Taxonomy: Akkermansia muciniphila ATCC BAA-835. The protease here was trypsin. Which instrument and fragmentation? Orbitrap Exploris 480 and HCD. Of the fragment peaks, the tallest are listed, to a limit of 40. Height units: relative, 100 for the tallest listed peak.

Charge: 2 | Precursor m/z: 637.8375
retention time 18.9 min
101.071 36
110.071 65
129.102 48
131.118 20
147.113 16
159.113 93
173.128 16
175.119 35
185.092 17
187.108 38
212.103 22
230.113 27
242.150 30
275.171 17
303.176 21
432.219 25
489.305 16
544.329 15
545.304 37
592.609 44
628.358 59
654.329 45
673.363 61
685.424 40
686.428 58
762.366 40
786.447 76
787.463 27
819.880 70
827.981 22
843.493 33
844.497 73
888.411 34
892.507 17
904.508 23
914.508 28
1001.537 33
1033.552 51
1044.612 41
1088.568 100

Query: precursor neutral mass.
Neutral mass: 1273.660 Da; formula: (m/z − 1.00728) × 2.

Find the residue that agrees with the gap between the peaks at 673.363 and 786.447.
Subtraction gives 113.084, which matches the residue mass of leucine or isoleucine (L/I) (113.084).

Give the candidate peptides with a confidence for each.
SVSSQLQLEQR
Conf.: very high

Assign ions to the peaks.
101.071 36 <imm(Q)>
110.071 65 <none>
129.102 48 <none>
131.118 20 <none>
147.113 16 <none>
159.113 93 <a2>
173.128 16 <none>
175.119 35 <y1>
185.092 17 <none>
187.108 38 <b2>
212.103 22 <none>
230.113 27 <none>
242.150 30 <none>
275.171 17 <none>
303.176 21 <y2>
432.219 25 <y3>
489.305 16 <none>
544.329 15 <none>
545.304 37 <y4>
592.609 44 <none>
628.358 59 <none>
654.329 45 <none>
673.363 61 <y5>
685.424 40 <none>
686.428 58 <none>
762.366 40 <none>
786.447 76 <y6>
787.463 27 <none>
819.880 70 <none>
827.981 22 <none>
843.493 33 <none>
844.497 73 <none>
888.411 34 <none>
892.507 17 <none>
904.508 23 <none>
914.508 28 <y7>
1001.537 33 <y8>
1033.552 51 <none>
1044.612 41 <none>
1088.568 100 <y9>

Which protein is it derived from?
DNA 3'-5' helicase (Amuc_1561, B2ULJ5), residues 451 to 461.

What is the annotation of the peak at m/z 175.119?
mz=175.119; ion=y1; description=the last residue (R), charge 1+

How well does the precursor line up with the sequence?
Since the calculated m/z is 637.8386, the error works out to -1.7 ppm.

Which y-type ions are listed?
y1, y2, y3, y4, y5, y6, y7, y8 and y9.